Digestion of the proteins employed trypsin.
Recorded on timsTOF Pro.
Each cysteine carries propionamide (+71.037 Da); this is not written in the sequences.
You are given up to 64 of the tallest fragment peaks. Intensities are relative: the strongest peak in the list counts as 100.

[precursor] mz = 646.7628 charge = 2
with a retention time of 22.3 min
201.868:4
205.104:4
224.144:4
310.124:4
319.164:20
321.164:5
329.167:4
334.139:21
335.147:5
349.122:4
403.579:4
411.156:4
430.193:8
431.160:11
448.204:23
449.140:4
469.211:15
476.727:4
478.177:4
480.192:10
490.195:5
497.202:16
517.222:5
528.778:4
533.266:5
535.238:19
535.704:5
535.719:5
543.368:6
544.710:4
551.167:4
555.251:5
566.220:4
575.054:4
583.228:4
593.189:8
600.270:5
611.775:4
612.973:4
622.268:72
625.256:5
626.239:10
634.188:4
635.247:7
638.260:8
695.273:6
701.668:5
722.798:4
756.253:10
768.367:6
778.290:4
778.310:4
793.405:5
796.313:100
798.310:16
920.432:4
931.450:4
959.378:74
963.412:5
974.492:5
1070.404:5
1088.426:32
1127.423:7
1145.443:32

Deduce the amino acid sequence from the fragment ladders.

Precursor m/z = 646.7628, charge = 2+, neutral mass = 1291.511 Da.

y ladder (C-terminus first), start = water + proton (19.018):
y? 319.164: +300.146 = residues left unassigned
y? 448.204: +129.040 = E
y? 535.238: +87.034 = S
y? 622.268: +87.030 = S
y? 796.313: +174.045 = C(+71.04)
y? 959.378: +163.065 = Y
y? 1088.426: +129.048 = E
y? 1145.443: +57.017 = G
Interval from the last y ion to the full peptide (MH+): 147.08 = F

From a start of one proton (1.007), the b ions read from the N-terminal end:
b? 334.139: +333.132 = a gap, perhaps F + W, or M(+15.99) + W
b? 497.202: +163.063 = Y

Reading, N- to C-terminus: FGEYCSSE[gap 300.146] (unresolved stretches are given as masses).

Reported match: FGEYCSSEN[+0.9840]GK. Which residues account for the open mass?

N[+0.9840]GK accounts for the 300.146 gap (calc. 300.143).
Total: 1291.503 Da calculated, 1291.511 Da from the precursor.

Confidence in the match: 95%
Annotation: y3 319.164, y4 448.204, y5 535.238, y6 622.268, y7 796.313, y8 959.378, y8(2+) 480.192, y9 1088.426, y9(2+) 544.710, y10 1145.443, b3 334.139, b4 497.202, y4-H2O 430.193, y5-H2O 517.222, y7-H2O 778.310, y9-H2O 1070.404, y9-H2O(2+) 535.704, y10-H2O 1127.423, a4 469.211